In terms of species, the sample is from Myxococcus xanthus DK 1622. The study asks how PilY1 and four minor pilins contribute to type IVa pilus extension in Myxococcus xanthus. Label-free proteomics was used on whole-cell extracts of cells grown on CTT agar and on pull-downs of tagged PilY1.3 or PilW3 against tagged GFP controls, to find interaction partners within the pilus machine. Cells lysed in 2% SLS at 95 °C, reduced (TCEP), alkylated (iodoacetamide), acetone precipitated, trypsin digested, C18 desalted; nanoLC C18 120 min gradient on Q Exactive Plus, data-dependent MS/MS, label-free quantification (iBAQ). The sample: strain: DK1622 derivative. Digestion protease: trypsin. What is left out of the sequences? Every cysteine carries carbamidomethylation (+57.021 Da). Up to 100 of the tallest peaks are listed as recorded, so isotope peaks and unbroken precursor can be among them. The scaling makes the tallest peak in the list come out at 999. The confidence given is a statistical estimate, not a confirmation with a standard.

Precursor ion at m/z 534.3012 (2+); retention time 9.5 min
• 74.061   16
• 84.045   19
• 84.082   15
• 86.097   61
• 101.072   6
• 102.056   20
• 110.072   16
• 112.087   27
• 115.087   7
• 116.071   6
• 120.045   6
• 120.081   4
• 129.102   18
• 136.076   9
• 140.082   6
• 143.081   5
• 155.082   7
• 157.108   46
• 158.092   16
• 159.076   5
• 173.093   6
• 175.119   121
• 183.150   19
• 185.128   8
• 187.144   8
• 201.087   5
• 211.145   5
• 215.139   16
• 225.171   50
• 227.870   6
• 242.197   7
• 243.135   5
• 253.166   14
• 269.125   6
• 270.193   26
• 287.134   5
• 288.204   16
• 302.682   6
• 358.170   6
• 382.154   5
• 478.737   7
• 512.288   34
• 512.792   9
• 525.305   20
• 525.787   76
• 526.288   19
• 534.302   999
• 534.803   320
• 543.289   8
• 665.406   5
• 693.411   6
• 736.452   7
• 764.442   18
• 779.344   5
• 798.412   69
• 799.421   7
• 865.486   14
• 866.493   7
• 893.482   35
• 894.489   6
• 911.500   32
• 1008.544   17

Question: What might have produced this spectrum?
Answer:
  RLPGTPAAER (prob. 99%)

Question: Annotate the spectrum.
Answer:
* 175.119 = y1
* 543.289 = y5
* 798.412 = y8
* 911.500 = y9
* 270.193 = b2
* 693.411 = b7
* 764.442 = b8
* 893.482 = b9
* 157.108 = y1-H2O
* 158.092 = y1-NH3
* 287.134 = y2-NH3
* 358.170 = y3-NH3
* 253.166 = b2-NH3
* 302.682 = b6-H2O^2
* 242.197 = a2
* 665.406 = a7
* 736.452 = a8
* 865.486 = a9
* 525.787 = precursor-NH3^2
* 534.302 = precursor^2
* 115.087 = internal AA-CO
* 143.081 = internal AA
* 155.082 = internal PG
* 159.076 = internal GT
* 173.093 = internal AE-CO
* 183.150 = internal LP-CO
* 201.087 = internal AE
* 211.145 = internal LP
* 74.061 = immonium T
* 84.045 = immonium E-H2O
* 86.097 = immonium L/I
* 102.056 = immonium E
* 112.087 = immonium R-NH3
* 526.288 = precursor-NH3^2 13C
* 534.803 = precursor^2 13C
* 799.421 = y8 13C
* 866.493 = a9 13C
* 894.489 = b9 13C

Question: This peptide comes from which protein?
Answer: Competence lipoprotein ComL (MXAN_1998, Q1DAU0), residues 245 to 254.

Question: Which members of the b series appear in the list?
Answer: b2, b7, b8 and b9.

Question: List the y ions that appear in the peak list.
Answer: y1, y5, y8 and y9.

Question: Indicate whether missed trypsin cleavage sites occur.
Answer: 1 missed, following R1.